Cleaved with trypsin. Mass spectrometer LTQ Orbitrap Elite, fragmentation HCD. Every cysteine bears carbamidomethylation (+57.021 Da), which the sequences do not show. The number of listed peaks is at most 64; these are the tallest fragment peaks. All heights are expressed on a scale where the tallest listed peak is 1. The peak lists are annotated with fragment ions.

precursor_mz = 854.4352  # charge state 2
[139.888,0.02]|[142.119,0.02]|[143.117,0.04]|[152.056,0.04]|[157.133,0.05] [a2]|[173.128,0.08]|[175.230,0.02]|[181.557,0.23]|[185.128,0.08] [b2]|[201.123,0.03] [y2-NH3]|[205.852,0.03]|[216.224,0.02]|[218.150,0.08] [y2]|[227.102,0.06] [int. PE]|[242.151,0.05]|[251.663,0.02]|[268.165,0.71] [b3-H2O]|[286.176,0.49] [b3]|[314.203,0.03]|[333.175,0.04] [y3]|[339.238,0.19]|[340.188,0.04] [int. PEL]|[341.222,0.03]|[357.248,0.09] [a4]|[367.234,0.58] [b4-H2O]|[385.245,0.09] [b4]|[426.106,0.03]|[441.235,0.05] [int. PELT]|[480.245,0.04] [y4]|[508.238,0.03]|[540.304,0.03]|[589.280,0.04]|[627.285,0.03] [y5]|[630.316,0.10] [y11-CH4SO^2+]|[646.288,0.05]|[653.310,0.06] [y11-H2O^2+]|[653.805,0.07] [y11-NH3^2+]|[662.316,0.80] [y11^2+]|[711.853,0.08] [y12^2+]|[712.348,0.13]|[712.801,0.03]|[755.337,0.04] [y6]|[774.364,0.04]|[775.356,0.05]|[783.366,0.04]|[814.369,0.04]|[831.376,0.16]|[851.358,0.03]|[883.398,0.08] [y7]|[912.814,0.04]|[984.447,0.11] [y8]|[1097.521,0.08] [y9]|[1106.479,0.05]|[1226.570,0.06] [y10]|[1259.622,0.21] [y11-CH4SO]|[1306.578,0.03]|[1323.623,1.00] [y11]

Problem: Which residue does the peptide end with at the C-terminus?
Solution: K (lysine).

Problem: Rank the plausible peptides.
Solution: ALTVPELTQQM[Oxidation]FDAK
P(correct): 0.99

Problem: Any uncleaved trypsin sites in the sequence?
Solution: No.

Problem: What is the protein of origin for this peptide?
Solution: Tubulin beta-3 chain (Tubb3, Q9ERD7), residues 283 to 297 (other genes whose proteins hold it: 3).